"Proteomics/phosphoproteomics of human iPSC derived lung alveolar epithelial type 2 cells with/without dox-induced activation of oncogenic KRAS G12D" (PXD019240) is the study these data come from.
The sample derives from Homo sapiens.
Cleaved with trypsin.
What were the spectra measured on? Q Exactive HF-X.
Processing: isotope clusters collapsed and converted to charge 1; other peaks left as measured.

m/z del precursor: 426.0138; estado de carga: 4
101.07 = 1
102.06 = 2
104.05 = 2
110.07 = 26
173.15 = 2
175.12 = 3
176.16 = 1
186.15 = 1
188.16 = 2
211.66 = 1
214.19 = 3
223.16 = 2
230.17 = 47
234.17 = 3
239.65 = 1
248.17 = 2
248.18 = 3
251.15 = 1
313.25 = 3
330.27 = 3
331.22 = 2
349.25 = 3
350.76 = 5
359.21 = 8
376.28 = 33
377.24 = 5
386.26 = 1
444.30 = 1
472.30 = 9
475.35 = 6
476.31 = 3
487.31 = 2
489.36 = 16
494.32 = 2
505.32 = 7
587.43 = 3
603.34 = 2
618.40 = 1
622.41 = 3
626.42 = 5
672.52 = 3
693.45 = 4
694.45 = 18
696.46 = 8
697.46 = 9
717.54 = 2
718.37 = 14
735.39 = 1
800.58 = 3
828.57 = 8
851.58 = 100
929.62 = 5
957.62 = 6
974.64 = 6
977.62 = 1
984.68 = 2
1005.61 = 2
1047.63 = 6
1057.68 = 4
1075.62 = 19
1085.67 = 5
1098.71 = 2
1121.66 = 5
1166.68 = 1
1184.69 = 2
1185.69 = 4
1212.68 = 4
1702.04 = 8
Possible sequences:
1. [TMT6plex]-EIMDK[TMT6plex]HLK[TMT6plex] [confident, 99%]
Chemical formula: C68[13C]12H136N15[15N]3O19S
Calculated mass: 1700.0263 Da
Precursor mass error: -0.1 ppm
Explained intensity: 42%
Cleavages seen: 7 of 7
Protein match: Transcription factor A, mitochondrial (TFAM, Q00059)
Observed mass: 1700.026 Da
Annotated peaks: 102.06 (immonium E), 104.05 (immonium M), 110.07 (immonium H), 230.17 (tag ion), 331.22 (a1), 359.21 (b1), 376.28 (y1), 444.30 (a2), 472.30 (b2), 489.36 (y2), 603.34 (b3), 626.42 (y3), 718.37 (b4), 1047.63 (a5), 1075.62 (b5), 1098.71 (y5), 1184.69 (a6), 1212.68 (b6)